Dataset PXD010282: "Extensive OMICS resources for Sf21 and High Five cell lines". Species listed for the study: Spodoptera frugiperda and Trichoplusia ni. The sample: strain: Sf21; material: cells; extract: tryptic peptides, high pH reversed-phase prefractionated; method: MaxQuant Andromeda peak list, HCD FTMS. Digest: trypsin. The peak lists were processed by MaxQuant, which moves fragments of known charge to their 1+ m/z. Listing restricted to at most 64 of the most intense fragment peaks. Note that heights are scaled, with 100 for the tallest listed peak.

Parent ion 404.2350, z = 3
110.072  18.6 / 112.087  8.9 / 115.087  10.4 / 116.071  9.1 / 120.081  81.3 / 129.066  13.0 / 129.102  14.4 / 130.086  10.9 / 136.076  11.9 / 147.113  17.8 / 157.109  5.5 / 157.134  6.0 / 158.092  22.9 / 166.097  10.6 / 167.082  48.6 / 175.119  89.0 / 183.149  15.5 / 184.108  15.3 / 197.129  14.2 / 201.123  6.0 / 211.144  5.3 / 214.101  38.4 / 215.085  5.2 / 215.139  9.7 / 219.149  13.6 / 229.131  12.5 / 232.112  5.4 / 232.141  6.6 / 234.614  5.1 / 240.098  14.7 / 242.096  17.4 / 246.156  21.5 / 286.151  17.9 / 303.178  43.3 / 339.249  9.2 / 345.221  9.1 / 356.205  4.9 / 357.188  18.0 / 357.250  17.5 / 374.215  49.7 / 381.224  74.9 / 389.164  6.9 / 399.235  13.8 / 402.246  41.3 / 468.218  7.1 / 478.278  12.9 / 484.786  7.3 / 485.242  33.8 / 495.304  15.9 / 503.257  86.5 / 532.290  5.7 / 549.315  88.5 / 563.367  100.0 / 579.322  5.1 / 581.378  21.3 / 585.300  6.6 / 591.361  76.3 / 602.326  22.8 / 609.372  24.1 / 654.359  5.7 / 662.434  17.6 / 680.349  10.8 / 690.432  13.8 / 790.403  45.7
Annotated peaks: 175.119 is y1, 246.156 is y2, 374.215 is y3, 503.257 is y4, 602.326 is y5, 484.786 is y8^2, 399.235 is b3, 609.372 is b5, 157.109 is y1-18, 158.092 is y1-17, 229.131 is y2-17, 356.205 is y3-18, 357.188 is y3-17, 485.242 is y4-18, 585.300 is y5-17, 381.224 is b3-18, 478.278 is b4-18, 591.361 is b5-18, 690.432 is b6-18, 215.139 is a2, 581.378 is a5, 112.087 is immonium R-17
Top hit: EIRPIVEQAR
Probability correct: 99%
Mods: none; Mass error: +0.2 ppm; Matched intensity: 42%; Cleavages seen: 7 of 9; Measured neutral mass: 1209.683 Da